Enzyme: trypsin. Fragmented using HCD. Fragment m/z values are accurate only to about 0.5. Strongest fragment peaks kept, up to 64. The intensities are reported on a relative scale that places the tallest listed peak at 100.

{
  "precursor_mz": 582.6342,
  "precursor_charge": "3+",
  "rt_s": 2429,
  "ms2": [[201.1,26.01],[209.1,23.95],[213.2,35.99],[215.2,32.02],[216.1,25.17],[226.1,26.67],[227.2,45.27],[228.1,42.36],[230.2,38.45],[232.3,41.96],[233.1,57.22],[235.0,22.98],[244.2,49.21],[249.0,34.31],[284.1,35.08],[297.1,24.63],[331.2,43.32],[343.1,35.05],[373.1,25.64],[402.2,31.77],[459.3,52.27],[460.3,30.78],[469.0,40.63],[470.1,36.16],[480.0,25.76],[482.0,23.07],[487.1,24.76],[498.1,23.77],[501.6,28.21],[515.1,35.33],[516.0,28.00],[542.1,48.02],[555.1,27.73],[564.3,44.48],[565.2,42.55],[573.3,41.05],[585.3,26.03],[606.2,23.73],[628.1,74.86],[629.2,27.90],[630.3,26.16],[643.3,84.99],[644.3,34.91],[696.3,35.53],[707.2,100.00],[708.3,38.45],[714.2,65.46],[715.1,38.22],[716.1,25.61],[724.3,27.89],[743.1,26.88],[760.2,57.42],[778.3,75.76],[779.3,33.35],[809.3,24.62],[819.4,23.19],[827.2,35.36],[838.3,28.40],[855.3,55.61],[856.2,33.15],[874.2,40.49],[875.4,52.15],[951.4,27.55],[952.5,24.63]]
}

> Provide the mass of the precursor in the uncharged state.
Multiplying (m/z − 1.00728) by 3 gives a neutral mass of 1744.881 Da.

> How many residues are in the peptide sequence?
Residue count: 16.

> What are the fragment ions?
y2 (232.3), y3 (331.2), y4 (459.3), y5 (606.2), y6 (707.2), y7 (778.3), y14²⁺ (760.2), b2 (227.2), b3 (284.1), b6 (628.1), b8 (855.3), b2-H2O (209.1), b7-NH3 (724.3), b6+i (629.2), y7+i (779.3), b8+i (856.2)

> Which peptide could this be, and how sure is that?
ILGDNDINIATM(+15.99)QVGR (0.99)

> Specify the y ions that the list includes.
y2, y3, y4, y5, y6, y7 and y14.